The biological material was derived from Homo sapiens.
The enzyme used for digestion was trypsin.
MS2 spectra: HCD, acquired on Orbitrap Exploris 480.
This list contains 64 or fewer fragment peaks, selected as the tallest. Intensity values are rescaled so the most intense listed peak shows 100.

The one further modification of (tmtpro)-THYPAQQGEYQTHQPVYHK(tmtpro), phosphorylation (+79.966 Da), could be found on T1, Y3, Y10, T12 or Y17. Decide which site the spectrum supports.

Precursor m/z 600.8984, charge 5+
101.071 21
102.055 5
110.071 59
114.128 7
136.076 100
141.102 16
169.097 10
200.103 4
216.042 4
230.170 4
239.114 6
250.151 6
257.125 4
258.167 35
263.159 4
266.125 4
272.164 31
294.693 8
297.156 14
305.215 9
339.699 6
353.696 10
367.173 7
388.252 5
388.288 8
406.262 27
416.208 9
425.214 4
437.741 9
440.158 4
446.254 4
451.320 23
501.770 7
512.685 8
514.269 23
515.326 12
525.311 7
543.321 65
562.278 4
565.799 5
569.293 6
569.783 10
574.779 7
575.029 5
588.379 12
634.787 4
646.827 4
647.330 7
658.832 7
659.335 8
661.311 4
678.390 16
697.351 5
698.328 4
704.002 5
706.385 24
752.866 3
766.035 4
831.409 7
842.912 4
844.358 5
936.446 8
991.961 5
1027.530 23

Looking at y3++ at 416.208, y5++ at 514.269 and y5+ at 1027.530, the match is with Y17, not with T12. Ion(s) y3++ at 416.208, y5++ at 514.269 and y5+ at 1027.530: match for Y17, no match for Y10. On the basis of y5++ at 514.269, b3+ at 706.385 and y5+ at 1027.530, the site that fits is Y17, not Y3. The modification resides on Y17; written in full, (tmtpro)-THYPAQQGEYQTHQPVY(ph)HK(tmtpro).

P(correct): 99%
Interpreted peaks: Imm-Q (101.071); Imm-E (102.055); Imm-H (110.071); Imm-Y (136.076); internal PA-CO (141.102); internal PA (169.097); internal AQ (200.103); Imm-Y(ph) (216.042); internal TH (239.114); internal QQ (257.125); b2-H2O++ (263.159); internal HQ (266.125); b2++ (272.164); y2++ (294.693); internal PAQ (297.156); cleaved tag (305.215); b3++ (353.696); internal QTH (367.173); b1+ (406.262); y3++ (416.208); internal PAQQ (425.214); b5++ (437.741); internal PVY(ph) (440.158); y1+ (451.320); b6++ (501.770); y5++ (514.269); a2+ (515.326); b2-H2O+ (525.311); b2+ (543.321); y10+++ (562.278); b7++ (565.799); y6-NH3++ (569.783); y2+ (588.379); y7++ (646.827); b9++ (658.832); b9++ isotope (659.335); a3+ (678.390); y8++ (697.351); b3+ (706.385); y9-NH3++ (752.866); y3+ (831.409); y10++ (842.912); y5+ (1027.530)